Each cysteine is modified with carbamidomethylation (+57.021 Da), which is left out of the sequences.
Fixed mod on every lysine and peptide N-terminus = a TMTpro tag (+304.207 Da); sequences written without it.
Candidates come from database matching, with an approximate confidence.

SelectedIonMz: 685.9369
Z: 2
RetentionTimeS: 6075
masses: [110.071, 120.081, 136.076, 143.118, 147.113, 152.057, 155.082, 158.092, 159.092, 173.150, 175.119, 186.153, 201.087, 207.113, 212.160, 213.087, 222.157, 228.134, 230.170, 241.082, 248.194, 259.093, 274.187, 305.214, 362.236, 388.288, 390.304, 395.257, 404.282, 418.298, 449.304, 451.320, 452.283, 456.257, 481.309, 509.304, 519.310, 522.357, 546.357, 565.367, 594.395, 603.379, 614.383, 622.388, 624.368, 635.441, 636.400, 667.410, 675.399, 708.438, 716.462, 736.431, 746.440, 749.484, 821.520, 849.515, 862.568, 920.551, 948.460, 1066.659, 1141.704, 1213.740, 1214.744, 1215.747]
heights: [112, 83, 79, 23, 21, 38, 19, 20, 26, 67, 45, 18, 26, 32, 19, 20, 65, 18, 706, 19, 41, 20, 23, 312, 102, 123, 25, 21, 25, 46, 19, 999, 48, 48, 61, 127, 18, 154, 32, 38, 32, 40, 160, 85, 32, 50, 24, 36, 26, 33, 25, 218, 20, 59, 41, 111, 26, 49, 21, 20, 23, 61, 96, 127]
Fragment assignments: 120.081 [Imm-F], 228.134 [internal-LN], 305.214 [whole tag], 362.236 [b1], 451.320 [y1], 481.309 [a2], 509.304 [b2], 522.357 [y2], 594.395 [a3], 622.388 [b3], 635.441 [y3], 708.438 [a4], 736.431 [b4], 749.484 [y4], 821.520 [a5], 849.515 [b5], 862.568 [y5], 920.551 [b6]
Top candidate: GFLNIAK
Chance of being right: 99%
Next best: nothing close
Mods: only the fixed ones
Elemental formula: C52[13C]14H109N11[15N]4O15
Theoretical neutral mass: 1369.8579 Da
Explained intensity: 50%
From protein: Serine/threonine-protein kinase TNNI3K (TNNI3K, Q59H18)
Position in protein: 211-217
Precursor neutral mass: 1369.859 Da

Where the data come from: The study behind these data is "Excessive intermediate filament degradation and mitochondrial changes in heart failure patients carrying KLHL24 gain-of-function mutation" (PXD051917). The biological material was derived from Homo sapiens. The peptides result from digestion with trypsin. Instrument used: Orbitrap Exploris 480. Fragmentation used: HCD.